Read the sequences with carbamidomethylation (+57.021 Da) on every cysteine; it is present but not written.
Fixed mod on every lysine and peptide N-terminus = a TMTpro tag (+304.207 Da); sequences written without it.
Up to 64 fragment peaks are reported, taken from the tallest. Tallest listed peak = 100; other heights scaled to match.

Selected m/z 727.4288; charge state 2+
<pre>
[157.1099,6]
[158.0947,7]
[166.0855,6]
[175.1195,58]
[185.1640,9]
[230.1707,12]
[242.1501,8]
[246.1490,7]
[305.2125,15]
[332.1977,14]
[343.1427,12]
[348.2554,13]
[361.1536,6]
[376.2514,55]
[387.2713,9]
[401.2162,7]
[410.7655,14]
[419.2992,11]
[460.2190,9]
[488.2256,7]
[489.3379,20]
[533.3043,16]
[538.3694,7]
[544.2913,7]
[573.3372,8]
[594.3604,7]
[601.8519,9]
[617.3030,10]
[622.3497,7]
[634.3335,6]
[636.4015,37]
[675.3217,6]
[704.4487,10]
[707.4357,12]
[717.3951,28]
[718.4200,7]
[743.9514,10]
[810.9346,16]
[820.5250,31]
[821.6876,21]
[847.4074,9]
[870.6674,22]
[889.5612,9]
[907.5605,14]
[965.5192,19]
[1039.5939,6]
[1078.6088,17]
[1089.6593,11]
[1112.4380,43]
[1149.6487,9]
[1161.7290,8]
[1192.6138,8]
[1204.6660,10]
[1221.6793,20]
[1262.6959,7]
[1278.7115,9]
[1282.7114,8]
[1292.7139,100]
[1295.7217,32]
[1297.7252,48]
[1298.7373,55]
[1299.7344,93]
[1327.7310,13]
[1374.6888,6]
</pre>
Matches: {"ALFAISCLVR": "confident, 99%"}
Mods: only the fixed ones; Monoisotopic mass: 1452.8447 Da; Mass error: -1.2 ppm; Matched intensity: 35%; Cleavages seen: 8 of 9; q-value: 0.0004; Protein match: Hsp70-binding protein 1 (HSPBP1, Q9NZL4); Species: Homo sapiens; Measured neutral mass: 1452.843 Da
Fragment ions: 157.1099 is y_1-18 | 158.0947 is y_1-17 | 175.1195 is y_1 | 305.2125 is whole tag | 332.1977 is LFA internal | 343.1427 is ISC-18 internal | 348.2554 is a_1 | 361.1536 is ISC internal | 376.2514 is b_1 | 387.2713 is y_3 | 401.2162 is y_7-17(2+) | 460.2190 is SCLV internal | 489.3379 is b_2 | 617.3030 is y_5-17 | 634.3335 is y_5 | 636.4015 is b_3 | 707.4357 is b_4 | 718.4200 is prec-18(2+) | 820.5250 is b_5 | 889.5612 is b_6-18 | 907.5605 is b_6 | 965.5192 is y_8 | 1078.6088 is y_9

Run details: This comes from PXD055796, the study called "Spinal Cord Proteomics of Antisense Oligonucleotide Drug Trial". Sample organism: Homo sapiens. Conditions of this sample: run type: fraction series; material: spinal cord tissue; extract: high-pH reversed-phase peptide fraction; fraction: 49. Enzymatic digestion was performed using trypsin. Instrument and fragmentation method: Orbitrap Astral, HCD.